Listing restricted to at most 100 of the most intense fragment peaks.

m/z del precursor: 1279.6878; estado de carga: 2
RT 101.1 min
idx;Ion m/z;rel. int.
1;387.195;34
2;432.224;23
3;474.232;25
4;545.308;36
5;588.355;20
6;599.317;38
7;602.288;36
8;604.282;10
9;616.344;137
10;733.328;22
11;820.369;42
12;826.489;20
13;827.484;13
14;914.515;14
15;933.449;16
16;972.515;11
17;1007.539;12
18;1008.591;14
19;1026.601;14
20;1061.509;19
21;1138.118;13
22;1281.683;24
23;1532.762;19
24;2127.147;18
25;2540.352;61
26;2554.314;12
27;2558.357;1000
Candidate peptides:
#1 ANVFLAPISISAVLTQLSMGASPDR (confidence 0.99)
Modifications: none
Error: +1.4 ppm
Share of listed intensity explained: 91%
Bonds covered: 12 of 24
Identified fragments:
m/z 387.195: y3
m/z 432.224: b4
m/z 474.232: y4
m/z 545.308: b5
m/z 588.355: a6
m/z 599.317: b6-NH3
m/z 602.288: y6
m/z 616.344: b6
m/z 733.328: y7
m/z 820.369: y8
m/z 826.489: b8
m/z 933.449: y9
m/z 1007.539: y20++
m/z 1008.591: b10-H2O
m/z 1026.601: b10
m/z 1061.509: y10
m/z 1532.762: y15
m/z 2127.147: y21
m/z 2558.357: precursor

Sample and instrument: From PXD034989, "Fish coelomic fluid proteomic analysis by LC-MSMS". Peptides were generated by digestion with trypsin. Acquisition instrument: timsTOF Pro.